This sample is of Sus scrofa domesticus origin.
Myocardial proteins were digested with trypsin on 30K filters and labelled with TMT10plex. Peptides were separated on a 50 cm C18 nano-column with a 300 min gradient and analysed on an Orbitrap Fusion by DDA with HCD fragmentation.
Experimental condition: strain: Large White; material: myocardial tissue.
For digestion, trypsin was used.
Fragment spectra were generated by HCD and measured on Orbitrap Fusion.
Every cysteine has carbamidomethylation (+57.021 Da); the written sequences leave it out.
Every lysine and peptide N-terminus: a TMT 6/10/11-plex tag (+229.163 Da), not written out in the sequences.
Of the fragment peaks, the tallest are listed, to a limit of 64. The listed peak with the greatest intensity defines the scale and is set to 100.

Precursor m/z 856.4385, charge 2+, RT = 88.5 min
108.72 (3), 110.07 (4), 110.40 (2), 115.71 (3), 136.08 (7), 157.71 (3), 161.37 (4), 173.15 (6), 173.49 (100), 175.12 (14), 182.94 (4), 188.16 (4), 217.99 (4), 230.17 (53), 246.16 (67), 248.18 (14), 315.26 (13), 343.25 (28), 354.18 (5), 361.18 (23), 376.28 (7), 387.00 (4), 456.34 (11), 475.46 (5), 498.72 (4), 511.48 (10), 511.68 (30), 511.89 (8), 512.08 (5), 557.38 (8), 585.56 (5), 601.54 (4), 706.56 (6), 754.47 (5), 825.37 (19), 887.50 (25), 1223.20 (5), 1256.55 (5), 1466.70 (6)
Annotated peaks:
y1 175.12
y2 246.16
y3 361.18
y7 825.37
y11 1256.55
b1 343.25
b2 456.34
b3 557.38
b6 887.50
b5-H2O 754.47
a1 315.26
imm(Y) 136.08
cleaved tag 230.17
What it could be:
1. LLTSQDVSYDDAR: 0.99
Mods: only the fixed ones | Molecular formula: C70[13C]4H119N18[15N]O27 | Calculated mass: 1710.8627 Da | Mass error: -0.2 ppm | Explained intensity: 52% | Bond coverage: 7 of 12 | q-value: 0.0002 | Precursor neutral mass: 1710.862 Da